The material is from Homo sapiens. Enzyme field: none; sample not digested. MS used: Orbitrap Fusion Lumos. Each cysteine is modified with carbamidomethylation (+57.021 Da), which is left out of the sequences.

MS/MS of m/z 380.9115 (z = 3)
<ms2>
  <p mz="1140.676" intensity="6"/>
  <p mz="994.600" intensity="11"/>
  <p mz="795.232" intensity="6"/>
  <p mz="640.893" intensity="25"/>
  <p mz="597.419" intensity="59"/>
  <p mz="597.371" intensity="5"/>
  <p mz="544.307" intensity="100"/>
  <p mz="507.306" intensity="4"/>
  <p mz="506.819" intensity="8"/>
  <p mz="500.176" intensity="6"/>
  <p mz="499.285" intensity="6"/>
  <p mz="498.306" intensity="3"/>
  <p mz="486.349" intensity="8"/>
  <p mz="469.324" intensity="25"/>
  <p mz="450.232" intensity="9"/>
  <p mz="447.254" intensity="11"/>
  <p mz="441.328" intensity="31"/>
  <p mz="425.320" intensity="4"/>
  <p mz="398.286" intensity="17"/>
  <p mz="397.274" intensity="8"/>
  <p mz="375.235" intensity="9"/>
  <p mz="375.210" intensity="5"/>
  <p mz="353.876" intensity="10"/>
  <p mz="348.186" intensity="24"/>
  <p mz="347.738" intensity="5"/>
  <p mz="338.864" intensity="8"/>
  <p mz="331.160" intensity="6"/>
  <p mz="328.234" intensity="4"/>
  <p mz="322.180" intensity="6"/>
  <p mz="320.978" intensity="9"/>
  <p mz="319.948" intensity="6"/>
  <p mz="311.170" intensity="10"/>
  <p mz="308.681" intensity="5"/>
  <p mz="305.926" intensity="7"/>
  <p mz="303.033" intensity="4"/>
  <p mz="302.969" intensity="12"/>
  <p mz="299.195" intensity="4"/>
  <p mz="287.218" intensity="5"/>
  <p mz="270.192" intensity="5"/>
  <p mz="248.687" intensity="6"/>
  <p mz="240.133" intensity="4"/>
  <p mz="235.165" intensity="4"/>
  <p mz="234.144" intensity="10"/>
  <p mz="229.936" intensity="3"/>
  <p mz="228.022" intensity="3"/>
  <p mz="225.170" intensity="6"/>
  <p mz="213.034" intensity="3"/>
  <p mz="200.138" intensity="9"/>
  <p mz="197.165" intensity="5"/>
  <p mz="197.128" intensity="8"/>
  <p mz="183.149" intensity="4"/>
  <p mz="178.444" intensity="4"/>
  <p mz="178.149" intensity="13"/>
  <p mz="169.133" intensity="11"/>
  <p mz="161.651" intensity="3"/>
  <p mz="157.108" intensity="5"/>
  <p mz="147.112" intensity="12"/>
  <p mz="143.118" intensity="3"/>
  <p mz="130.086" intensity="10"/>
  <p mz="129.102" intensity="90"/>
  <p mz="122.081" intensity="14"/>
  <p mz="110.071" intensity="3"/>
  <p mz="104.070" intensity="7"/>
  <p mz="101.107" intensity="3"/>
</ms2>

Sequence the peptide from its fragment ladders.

Since the precursor at m/z 380.9115 has charge 3+, its neutral mass is 1139.713 Da.

y series, C-terminal residue first, counted from water plus a proton (19.018):
y1 147.112: +128.094 = K
y2 234.144: +87.032 = S
y3 348.186: +114.042 = N
y4 447.254: +99.068 = V
y5 544.307: +97.053 = P
Remaining mass between the last y ion and MH+: 596.41 = a gap, left open

b ions in order from the N-terminus, measured from a proton (1.007):
b2 270.192: +269.185 = a gap that may be L/I + R (this step gives no order)
b3 398.286: +128.094 = K
b4 469.324: +71.038 = A
b5 597.419: +128.095 = K

Putting the steps together: (269.185 Da)KAKPVNSK. This is not a full sequence.

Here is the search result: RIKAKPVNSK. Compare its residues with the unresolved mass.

RI weighs 269.185, for the gap of 269.185.
Calculated mass 1139.714 Da; observed 1139.713 Da.

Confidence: very high
Peak assignments: 544.31: y5, 129.10: y1-18, 597.42: b5, 441.33: a4, 469.32: b4, 348.19: y3, 398.29: b3, 147.11: y1, 169.13: internal PV-28, 447.25: y4, 130.09: y1-17, 311.17: internal PVN, 234.14: y2, 375.24: precursor-17^3+, 200.14: internal KA, 197.13: internal PV, 397.27: b7^2+, 331.16: y3-17, 347.74: b6^2+, 270.19: b2, 328.23: internal KAK, 235.17: b4^2+, 101.11: imm K